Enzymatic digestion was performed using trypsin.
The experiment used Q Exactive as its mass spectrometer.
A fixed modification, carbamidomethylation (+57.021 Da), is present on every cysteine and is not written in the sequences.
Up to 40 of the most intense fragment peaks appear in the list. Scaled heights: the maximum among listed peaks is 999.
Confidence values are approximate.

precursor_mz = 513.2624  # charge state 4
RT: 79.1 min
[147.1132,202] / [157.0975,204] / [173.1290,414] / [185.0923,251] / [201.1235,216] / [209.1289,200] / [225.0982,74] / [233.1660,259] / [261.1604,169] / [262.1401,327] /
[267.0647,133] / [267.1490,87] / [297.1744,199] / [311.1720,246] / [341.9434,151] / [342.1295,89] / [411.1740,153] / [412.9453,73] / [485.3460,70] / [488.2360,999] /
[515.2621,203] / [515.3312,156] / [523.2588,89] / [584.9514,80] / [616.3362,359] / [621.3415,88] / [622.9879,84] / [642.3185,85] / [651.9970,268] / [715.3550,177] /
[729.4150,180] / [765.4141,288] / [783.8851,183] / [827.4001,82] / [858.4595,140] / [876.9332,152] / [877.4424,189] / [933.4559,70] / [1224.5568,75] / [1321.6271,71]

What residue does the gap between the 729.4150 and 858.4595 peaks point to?
Observed difference: 129.0445. Matching residue: glutamate (E). Residue mass: 129.0426.

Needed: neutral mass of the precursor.
Computed: 2049.020 Da. Method: (m/z − 1.00728) × 4.

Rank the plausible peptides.
PSIVSHFFNYEIKPEDK (firm, 99%)

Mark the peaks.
{"y1": 147.1132, "a2": 157.0975, "internal SI-CO": 173.1290, "b2": 185.0923, "internal SI": 201.1235, "internal SH": 225.0982, "y2": 262.1401, "b6 2+": 311.1720, "internal PED": 342.1295, "y4": 488.2360, "b9 2+": 515.2621, "y5": 616.3362, "b6": 621.3415, "y11 2+": 715.3550, "y6": 729.4150, "y12 2+": 783.8851, "y13 2+": 827.4001, "y7": 858.4595, "y14 2+": 876.9332, "y14 2+ isotope": 877.4424, "b11": 1321.6271}

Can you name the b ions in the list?
b2, b6, b9 and b11.

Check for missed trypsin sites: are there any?
There are none.

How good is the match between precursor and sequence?
Taking 513.2625 as the calculated m/z, the error equals -0.1 ppm.

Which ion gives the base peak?
Ion: y4. m/z: 488.2360. Corresponds to the last 4 residues (PEDK), charge 1+.